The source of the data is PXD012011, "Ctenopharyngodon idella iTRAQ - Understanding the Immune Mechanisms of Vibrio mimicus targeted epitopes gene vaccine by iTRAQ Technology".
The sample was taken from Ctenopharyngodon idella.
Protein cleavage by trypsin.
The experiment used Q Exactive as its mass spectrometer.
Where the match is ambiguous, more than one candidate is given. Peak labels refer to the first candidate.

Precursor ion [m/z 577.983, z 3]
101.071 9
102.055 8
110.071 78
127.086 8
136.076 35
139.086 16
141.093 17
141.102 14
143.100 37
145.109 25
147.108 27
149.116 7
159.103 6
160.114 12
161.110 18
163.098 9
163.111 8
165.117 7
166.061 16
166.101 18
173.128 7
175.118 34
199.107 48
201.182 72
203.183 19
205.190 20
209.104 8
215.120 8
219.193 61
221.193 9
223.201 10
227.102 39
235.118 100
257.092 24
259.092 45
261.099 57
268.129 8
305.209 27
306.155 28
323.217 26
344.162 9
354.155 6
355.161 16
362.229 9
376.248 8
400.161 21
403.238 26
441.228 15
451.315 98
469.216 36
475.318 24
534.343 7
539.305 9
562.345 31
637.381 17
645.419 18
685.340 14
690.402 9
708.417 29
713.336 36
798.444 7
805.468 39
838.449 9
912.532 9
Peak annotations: {"451.315": "y1 +K(+304.21)", "708.417": "y3 +EQ", "805.468": "y4 +P", "403.238": "y4²⁺", "235.118": "b2 +PH", "306.155": "b3 +A", "469.216": "b4 +Y", "713.336": "b6 +PF", "562.345": "y2-NH3", "690.402": "y3-H2O", "685.340": "a6", "355.161": "internal PEQ", "101.071": "immonium Q", "102.055": "immonium E", "110.071": "immonium H", "136.076": "immonium Y", "305.209": "intact tag"}
Interpretation: PHAYPFLTPEQK(+304.21)
Posterior probability: 99%
Other possibilities: none
Molecular formula: C75[13C]7H122N19[15N]O21
Explained intensity: 41%
Cleavages seen: 7 of 11
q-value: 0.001
Neutral mass: 1730.927 Da
Residues the ladder does not order: P1-H2, P5-F6, L7-T8, E10-Q11